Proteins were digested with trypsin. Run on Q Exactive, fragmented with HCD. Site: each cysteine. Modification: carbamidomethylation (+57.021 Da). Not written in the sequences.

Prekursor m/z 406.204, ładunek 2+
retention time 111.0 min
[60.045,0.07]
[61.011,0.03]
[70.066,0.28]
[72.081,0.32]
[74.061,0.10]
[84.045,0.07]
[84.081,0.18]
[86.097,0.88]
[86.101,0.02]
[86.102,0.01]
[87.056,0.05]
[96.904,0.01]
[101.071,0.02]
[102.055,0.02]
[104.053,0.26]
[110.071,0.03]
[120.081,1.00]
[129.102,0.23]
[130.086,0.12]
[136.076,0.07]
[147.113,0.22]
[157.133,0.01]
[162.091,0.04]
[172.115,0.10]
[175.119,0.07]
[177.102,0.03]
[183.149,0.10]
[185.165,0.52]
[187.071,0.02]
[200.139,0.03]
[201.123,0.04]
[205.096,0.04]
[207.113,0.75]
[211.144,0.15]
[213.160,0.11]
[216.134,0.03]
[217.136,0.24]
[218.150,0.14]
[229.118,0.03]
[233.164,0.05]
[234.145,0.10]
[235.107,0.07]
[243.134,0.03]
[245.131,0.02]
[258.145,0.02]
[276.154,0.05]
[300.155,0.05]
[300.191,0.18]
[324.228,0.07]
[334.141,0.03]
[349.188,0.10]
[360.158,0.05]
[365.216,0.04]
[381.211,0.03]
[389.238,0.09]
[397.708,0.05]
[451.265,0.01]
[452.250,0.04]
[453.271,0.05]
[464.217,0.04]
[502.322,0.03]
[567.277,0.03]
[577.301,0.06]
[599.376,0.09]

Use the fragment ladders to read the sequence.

The precursor sits at m/z 406.204 with charge 2+, so the neutral mass is 810.393 Da.

The y-ion series, read from the C-terminus, with a start of 19.018 (water plus a proton):
y1 147.113: +128.095 = K
y2 218.150: +71.037 = A
y3 349.188: +131.038 = M
y4 464.217: +115.029 = D
y5 577.301: +113.084 = L/I
Last y -> MH+ (whole peptide): 234.10 = a gap that fits A + Y, or F + S, or H + P (order open)

Result: <234.10>LDMAK, incomplete where a mass is shown. L is written for L/I.

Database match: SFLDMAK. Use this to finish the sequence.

SF weighs 234.100, for the gap of 234.10.
Peptide mass: 810.395 Da (calculated).

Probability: 98%
Marked peaks: 147.11: y1+, 218.15: y2+, 349.19: y3+, 464.22: y4+, 577.30: y5+, 235.11: b2+, 129.10: y1-H2O+, 130.09: y1-NH3+, 200.14: y2-H2O+, 201.12: y2-NH3+, 60.05: a1+, 207.11: a2+, 229.12: int LD, 360.16: int LDM, 84.08: imm(K-NH3), 86.10: imm(L/I), 104.05: imm(M), 120.08: imm(F)